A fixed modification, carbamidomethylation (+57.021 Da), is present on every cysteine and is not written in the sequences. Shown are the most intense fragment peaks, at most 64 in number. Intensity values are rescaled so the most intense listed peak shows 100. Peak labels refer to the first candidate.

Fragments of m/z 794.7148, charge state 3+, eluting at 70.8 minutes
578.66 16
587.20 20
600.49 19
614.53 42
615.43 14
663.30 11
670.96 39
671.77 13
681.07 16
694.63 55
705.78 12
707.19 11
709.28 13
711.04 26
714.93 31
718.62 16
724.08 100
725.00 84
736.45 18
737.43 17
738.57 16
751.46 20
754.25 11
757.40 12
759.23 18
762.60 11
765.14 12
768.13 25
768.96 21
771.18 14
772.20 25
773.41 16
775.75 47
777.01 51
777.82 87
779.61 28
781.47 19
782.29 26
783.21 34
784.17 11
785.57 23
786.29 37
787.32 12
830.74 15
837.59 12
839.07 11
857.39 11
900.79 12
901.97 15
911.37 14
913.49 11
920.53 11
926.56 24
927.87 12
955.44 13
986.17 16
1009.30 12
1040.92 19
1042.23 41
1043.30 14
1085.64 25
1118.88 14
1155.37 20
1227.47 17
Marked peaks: 711.04 (y6) | 955.44 (y8) | 1042.23 (y9) | 1155.37 (y10) | 663.30 (y12++) | 1227.47 (b11) | 614.53 (b11++) | 670.96 (b12++) | 775.75 (y14++ or y20+++) | 1043.30 (y9 isotope)
Suggested sequence: GLLEYAWSHAVISDEQYDSAK (prob. 98%)
PTMs: none | Elemental formula: C107H156N26O36 | Calculated mass: 2381.1176 Da | Precursor error: +2.1 ppm | Explained intensity: 18% | Backbone bonds with an ion: 5 of 20 | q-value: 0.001 | Order taken from the database: G1-H9, A10-V11, D14-E15, Q16-K21

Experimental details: The protein sample was treated with trypsin for digestion. The fragments were produced by CID. MS2 resolution: low (0.5 m/z tolerance).